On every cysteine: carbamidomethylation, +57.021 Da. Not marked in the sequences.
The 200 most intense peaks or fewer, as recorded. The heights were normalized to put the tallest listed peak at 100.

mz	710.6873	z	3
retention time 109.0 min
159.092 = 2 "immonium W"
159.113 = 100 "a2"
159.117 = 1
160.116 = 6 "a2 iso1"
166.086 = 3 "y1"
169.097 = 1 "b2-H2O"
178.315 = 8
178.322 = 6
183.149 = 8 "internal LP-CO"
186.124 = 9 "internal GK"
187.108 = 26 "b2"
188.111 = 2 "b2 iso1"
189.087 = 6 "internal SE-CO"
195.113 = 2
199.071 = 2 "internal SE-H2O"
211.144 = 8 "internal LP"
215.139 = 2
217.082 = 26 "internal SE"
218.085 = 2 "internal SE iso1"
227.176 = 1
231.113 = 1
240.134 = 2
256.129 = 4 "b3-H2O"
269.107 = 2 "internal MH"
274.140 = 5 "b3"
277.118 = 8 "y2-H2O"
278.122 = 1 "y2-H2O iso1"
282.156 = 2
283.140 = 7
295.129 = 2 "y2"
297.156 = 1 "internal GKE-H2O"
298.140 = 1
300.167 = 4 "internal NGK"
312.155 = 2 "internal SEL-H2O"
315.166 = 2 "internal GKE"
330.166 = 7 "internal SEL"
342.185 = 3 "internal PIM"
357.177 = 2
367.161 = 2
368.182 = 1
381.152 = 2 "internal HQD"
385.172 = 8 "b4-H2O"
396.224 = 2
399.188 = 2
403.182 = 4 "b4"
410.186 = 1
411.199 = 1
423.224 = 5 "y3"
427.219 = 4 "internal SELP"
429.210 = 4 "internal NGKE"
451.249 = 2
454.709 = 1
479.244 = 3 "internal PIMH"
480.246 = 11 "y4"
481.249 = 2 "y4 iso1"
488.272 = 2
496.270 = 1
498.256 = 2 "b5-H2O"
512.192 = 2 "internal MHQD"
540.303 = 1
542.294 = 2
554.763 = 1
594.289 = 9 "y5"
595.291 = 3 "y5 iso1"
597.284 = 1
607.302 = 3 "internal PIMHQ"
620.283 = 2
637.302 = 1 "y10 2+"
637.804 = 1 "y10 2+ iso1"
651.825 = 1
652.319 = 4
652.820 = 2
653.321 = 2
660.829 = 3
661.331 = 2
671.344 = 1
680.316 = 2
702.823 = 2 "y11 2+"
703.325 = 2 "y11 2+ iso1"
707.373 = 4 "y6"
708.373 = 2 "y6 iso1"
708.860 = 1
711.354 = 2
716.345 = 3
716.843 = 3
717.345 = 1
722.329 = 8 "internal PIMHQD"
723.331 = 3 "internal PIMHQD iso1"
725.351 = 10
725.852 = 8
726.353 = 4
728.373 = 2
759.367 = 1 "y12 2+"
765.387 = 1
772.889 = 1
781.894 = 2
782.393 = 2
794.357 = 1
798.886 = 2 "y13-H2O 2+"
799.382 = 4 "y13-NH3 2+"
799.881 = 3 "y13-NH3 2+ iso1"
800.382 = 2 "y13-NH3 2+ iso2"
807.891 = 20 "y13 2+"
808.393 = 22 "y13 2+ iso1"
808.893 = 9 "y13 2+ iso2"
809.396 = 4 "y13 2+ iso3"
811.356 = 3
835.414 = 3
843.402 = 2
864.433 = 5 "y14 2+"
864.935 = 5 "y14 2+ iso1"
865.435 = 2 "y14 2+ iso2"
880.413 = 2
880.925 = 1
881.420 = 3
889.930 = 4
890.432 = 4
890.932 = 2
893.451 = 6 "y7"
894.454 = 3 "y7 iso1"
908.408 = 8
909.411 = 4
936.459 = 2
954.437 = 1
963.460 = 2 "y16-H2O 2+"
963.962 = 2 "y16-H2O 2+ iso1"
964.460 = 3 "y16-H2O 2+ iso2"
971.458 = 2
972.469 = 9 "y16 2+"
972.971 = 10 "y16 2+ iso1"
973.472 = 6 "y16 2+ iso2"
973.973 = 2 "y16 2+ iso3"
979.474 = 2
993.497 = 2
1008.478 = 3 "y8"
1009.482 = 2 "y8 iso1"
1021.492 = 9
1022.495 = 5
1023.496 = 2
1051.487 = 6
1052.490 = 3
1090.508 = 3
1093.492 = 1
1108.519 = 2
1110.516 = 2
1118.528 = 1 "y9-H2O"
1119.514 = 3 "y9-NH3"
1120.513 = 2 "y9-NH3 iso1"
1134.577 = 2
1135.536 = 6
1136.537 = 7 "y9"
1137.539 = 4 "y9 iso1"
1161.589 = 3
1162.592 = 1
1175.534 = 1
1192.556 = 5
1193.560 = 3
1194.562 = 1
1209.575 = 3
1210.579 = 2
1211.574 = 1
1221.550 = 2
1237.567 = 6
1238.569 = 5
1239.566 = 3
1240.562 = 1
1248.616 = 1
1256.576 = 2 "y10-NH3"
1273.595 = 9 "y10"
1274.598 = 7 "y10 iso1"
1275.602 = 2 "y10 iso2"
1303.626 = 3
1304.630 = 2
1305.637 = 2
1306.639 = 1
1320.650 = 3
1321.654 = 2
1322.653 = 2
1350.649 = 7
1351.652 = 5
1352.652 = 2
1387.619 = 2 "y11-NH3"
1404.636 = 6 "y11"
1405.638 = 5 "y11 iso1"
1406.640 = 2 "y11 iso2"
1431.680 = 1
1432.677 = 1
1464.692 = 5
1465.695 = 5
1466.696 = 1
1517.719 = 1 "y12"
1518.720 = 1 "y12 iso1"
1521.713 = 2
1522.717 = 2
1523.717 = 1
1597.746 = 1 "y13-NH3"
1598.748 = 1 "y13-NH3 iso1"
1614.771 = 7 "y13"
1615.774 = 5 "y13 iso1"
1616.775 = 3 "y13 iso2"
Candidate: SVSELPIMHQDWLNGKEF
Reliability: 90%
Lower-ranked matches: none
Modified residues: none
Intensity explained: 65%
Bond coverage: 16 of 17
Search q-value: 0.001
Cleavage: one end was not made by the enzyme
Residues whose order the peaks leave open: S1-V2

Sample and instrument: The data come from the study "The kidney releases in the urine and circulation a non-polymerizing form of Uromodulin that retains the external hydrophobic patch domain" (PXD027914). This one is from Homo sapiens. Conditions of this sample: method: Orbitrap Fusion Lumos, chymotrypsin digest, EThcD. Digested with chymotrypsin. Spectra were acquired by HCD fragmentation.